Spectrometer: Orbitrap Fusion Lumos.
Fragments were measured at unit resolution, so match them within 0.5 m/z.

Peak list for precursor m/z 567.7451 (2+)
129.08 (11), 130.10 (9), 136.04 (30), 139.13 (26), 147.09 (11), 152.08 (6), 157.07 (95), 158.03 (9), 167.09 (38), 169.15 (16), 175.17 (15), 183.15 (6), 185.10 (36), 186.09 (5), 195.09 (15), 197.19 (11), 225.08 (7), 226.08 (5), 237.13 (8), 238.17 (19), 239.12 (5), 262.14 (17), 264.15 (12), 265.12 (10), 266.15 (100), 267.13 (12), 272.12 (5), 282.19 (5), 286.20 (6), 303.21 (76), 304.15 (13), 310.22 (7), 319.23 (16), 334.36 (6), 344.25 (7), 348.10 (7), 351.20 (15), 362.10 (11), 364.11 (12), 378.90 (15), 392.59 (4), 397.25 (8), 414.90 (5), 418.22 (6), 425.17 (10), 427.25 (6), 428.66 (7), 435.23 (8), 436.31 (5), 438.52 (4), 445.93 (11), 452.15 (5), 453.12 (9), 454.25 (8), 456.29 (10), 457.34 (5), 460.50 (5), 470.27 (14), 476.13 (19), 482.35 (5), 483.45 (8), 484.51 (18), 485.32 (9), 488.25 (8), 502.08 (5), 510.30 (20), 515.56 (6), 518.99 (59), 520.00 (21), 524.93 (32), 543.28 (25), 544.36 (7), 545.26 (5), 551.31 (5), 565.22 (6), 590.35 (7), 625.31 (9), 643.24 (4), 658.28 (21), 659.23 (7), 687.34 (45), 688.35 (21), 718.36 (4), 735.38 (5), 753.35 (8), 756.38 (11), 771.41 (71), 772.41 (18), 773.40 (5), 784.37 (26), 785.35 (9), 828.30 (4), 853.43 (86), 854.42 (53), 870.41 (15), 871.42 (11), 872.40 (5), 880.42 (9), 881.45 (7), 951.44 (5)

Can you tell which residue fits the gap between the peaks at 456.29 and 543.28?
The match is serine (S): gap 86.99, residue mass 87.03.

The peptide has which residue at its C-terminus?
K, that is, lysine.

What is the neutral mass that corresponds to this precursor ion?
In daltons, 1133.476, from (m/z − 1.00728) × 2.

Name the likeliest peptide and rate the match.
  S(+79.97)PVLDSHGDK, secure, 99%

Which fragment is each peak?
129.08 (y1-18); 147.09 (y1); 167.09 (b2-98); 237.13 (a2); 262.14 (y2); 265.12 (b2); 266.15 (b3-98); 272.12 (y5^2); 319.23 (y3); 364.11 (b3); 445.93 (b9-98^2); 456.29 (y4); 484.51 (y9^2); 518.99 (p-98^2); 543.28 (y5); 544.36 (y5 isotope); 658.28 (y6); 659.23 (y6 isotope); 718.36 (b7-98); 753.35 (y7-18); 771.41 (y7); 772.41 (y7 isotope); 853.43 (y8-17); 854.42 (y8-17 isotope); 870.41 (y8); 871.42 (y8 isotope)

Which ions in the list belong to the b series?
b2 and b3.

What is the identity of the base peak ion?
The ion b3-98 gives the peak at m/z 266.15; it corresponds to the first 3 residues (SPV), charge 1+ after loss of phosphoric acid.

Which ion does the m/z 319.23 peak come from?
m/z 319.23 is due to y3, that is, the last 3 residues (GDK), charge 1+.

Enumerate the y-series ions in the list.
y1, y2, y3, y4, y5, y6, y7, y8 and y9.